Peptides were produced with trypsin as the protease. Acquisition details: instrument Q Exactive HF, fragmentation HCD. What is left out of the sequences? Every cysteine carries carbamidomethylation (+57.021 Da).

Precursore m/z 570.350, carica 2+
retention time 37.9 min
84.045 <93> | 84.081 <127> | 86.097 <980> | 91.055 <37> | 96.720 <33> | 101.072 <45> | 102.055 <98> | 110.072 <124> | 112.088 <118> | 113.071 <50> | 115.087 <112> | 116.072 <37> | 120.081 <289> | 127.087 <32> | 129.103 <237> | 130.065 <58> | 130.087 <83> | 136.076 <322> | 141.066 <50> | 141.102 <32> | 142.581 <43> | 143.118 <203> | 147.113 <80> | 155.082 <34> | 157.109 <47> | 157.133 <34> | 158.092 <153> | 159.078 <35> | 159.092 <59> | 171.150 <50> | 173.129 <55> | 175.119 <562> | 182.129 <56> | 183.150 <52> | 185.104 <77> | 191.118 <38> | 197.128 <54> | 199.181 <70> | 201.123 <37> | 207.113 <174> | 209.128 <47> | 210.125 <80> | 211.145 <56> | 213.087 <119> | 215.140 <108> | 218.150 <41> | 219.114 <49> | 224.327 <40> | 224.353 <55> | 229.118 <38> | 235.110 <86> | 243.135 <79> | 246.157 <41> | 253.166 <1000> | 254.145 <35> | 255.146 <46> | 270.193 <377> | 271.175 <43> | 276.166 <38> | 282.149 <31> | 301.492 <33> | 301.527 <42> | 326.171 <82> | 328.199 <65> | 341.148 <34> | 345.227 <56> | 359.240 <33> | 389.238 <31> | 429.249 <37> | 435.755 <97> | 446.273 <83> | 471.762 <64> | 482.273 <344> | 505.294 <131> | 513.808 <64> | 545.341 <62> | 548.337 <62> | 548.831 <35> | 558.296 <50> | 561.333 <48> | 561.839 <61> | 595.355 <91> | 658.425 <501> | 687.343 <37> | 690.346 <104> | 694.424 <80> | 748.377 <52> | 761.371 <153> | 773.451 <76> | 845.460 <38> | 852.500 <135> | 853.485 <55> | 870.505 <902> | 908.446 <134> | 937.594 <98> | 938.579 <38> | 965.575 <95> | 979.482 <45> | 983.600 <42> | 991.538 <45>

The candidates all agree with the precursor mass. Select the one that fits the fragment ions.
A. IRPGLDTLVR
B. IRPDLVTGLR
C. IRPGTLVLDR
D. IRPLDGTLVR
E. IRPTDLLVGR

B, IRPDLVTGLR. b and y ions matched: 7 for A, 15 for B, 7 for C, 9 for D and 7 for E.

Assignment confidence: near certain
Annotated peaks: 86.097 (imm L/I) | 112.088 (imm R-NH3) | 141.066 (int. TG-H2O) | 157.109 (y1-H2O) | 158.092 (y1-NH3) | 159.078 (int. TG) | 173.129 (int. VT-CO) | 175.119 (y1) | 201.123 (int. VT) | 213.087 (int. PD) | 229.118 (int. DL) | 253.166 (b2-NH3) | 270.193 (b2) | 271.175 (y2-NH3) | 326.171 (int. PDL) | 328.199 (y3-NH3) | 345.227 (y3) | 389.238 (b7-H2O^2) | 429.249 (y4-NH3) | 435.755 (y8^2) | 446.273 (y4) | 482.273 (b4) | 505.294 (y9-NH3^2) | 513.808 (y9^2) | 545.341 (y5) | 561.839 (parent-NH3^2) | 595.355 (b5) | 658.425 (y6) | 694.424 (b6) | 773.451 (y7) | 852.500 (b8) | 853.485 (y8-NH3) | 870.505 (y8) | 965.575 (b9)